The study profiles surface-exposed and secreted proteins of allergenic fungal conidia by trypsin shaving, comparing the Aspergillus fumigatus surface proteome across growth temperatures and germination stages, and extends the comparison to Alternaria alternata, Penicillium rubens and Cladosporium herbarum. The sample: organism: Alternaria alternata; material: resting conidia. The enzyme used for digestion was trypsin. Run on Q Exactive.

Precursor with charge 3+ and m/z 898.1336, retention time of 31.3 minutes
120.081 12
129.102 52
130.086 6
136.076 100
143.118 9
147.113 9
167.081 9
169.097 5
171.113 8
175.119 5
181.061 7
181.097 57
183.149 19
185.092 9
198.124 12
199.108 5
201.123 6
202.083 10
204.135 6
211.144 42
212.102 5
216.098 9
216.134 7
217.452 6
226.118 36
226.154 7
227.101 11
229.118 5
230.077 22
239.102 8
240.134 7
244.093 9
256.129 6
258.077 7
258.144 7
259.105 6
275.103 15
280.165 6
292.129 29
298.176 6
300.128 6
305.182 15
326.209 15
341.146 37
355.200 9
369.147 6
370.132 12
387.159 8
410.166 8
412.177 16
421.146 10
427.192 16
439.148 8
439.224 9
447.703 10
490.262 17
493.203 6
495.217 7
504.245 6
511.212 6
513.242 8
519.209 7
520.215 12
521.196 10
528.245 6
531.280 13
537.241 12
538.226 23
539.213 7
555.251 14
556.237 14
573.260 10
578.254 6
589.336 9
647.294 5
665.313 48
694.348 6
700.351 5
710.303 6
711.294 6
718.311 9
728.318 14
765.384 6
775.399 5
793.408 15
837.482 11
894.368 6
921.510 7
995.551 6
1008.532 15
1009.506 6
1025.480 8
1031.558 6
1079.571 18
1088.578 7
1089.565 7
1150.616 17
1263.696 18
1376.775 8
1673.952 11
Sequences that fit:
* YQPQDATTNPSLILAASKKPEYEK (confident)
Modifications: none | Mass error: +1.3 ppm | Matched intensity: 39% | From protein: Transaldolase (AA0117_g5183, A0A177DIQ1) | Observed mass: 2691.379 Da | Order not shown by the fragments: Y1-Q2, P3-Q4, D5-A6, T7-N9, P10-L12, P20-E21, Y22-E23
Fragment assignments: [(129.102, "y1-H2O"), (130.086, "y1-NH3"), (136.076, "Imm-Y"), (147.113, "y1"), (258.144, "y2-H2O"), (275.103, "b2-NH3"), (280.165, "internal PSL-H2O"), (292.129, "b2"), (298.176, "internal PSL"), (341.146, "internal PQD"), (355.200, "internal KPE"), (439.224, "y3"), (519.209, "internal PEYE"), (531.280, "y9-H2O++"), (665.313, "y5"), (775.399, "y6-H2O"), (793.408, "y6"), (837.482, "y15++"), (921.510, "y7"), (995.551, "y18++"), (1008.532, "y8"), (1079.571, "y9"), (1088.578, "y20++"), (1150.616, "y10"), (1263.696, "y11"), (1376.775, "y12"), (1673.952, "y15")]